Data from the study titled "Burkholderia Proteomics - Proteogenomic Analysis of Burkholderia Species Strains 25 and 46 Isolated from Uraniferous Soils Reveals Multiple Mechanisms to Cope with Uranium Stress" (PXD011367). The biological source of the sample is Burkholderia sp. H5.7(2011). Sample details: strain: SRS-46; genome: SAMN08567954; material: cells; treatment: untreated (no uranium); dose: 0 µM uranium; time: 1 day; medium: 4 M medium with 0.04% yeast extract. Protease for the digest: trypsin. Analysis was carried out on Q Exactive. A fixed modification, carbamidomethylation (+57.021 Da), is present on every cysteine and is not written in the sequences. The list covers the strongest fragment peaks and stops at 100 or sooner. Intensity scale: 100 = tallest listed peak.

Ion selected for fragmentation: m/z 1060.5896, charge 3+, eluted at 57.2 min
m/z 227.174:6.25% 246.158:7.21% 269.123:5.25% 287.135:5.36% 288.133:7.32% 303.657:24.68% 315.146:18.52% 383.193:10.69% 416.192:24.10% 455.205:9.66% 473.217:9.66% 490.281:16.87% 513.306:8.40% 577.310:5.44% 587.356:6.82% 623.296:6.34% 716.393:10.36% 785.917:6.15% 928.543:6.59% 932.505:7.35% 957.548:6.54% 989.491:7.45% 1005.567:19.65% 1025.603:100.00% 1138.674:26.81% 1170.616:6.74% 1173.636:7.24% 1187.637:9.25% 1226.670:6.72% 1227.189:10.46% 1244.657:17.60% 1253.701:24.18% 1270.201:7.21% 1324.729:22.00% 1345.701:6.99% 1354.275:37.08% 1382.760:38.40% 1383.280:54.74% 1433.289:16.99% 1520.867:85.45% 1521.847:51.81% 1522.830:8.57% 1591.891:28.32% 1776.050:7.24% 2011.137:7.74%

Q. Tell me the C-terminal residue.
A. Arginine, R.

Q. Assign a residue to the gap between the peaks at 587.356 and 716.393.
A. gap=129.037; residue=glutamate (E); residue mass=129.043

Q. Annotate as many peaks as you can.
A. 246.16 y2 +AR, 587.36 y5 +IVE, 716.39 y6 +E, 928.54 y8 +VL, 1025.60 y9 +P, 513.31 y9 2+, 1138.67 y10 +L, 1253.70 y11 +D, 1324.73 y12 +A, 1520.87 y14 +PV, 1591.89 y15 +A, 1776.05 y17 +AL, 1005.57 y19 2+ +PH, 1226.67 y23 2+, 1270.20 y24 2+ +S, 1354.28 y26 2+ +PA, 1382.76 y27 2+ +G, 1433.29 y28 2+ +T, 315.15 b3 +GAW, 416.19 b4 +T, 473.22 b5 +G, 455.21 b5-H2O, 623.30 b7-H2O, 785.92 b16-H2O 2+, 288.13 int. WT, 383.19 int. PVAD

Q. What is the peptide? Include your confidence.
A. GAWTGPASLELSPHALAPVADLPVLEIVEAR
Estimated confidence: 90%
Lower-ranked matches: none found